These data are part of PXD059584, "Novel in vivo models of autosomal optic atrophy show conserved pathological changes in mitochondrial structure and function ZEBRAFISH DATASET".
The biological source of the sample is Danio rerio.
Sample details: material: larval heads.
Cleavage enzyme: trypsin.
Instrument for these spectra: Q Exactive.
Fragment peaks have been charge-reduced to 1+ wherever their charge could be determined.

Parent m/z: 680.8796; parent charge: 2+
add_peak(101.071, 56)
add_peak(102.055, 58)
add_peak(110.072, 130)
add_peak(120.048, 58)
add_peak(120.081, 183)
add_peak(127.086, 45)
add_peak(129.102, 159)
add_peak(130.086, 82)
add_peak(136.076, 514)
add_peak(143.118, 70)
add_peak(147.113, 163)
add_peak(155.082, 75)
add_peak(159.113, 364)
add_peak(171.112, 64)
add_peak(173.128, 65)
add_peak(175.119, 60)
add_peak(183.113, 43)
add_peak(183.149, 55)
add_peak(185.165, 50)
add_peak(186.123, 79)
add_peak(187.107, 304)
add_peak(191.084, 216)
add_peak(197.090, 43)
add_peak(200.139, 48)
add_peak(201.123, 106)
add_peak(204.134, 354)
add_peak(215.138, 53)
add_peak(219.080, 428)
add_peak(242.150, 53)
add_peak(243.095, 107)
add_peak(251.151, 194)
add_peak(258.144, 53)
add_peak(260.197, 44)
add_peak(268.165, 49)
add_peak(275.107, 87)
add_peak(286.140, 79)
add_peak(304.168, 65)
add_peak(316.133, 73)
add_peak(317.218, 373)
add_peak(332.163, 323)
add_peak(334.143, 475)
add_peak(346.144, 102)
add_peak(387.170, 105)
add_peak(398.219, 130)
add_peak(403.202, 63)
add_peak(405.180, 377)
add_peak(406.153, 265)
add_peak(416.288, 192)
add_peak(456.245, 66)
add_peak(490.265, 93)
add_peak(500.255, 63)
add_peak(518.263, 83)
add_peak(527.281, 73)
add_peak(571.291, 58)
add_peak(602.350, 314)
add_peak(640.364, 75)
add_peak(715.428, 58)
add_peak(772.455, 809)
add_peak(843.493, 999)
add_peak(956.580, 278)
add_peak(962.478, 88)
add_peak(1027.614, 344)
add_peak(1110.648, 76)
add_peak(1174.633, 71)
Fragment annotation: {"102.055": "E immonium", "129.102": "y1-H2O+", "130.086": "y1-NH3+", "143.118": "int(GI-CO)", "147.113": "y1+", "159.113": "a2+", "171.112": "int(GI)", "186.123": "y2-H2O+", "187.107": "b2+", "191.084": "int(M(+15.99)A-CO)", "204.134": "y2+", "219.080": "int(M(+15.99)A)", "242.150": "int(LAG)", "286.140": "int(GEV)", "316.133": "b3-H2O+", "317.218": "y3+", "332.163": "int(M(+15.99)AL)", "334.143": "b3+", "387.170": "b4-H2O+", "403.202": "int(M(+15.99)ALA)", "405.180": "b4+", "416.288": "y4+", "500.255": "b5-H2O+", "518.263": "b5+", "571.291": "b6-H2O+", "602.350": "y6+", "715.428": "y7+", "772.455": "y8+", "843.493": "y9+", "956.580": "y10+", "1027.614": "y11+", "1110.648": "y12-CH4SO+"}
Assignment: SVM(+15.99)ALAGIGEVLGK (99%)
Mass error: +1.1 ppm; Share of listed intensity explained: 71%; Bonds covered: 11 of 13; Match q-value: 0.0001; Protein: Barrier-to-autointegration factor (banf1, Q6P026); Residues: 20-33; Stretches of unproven order: S1-V2, G9-E10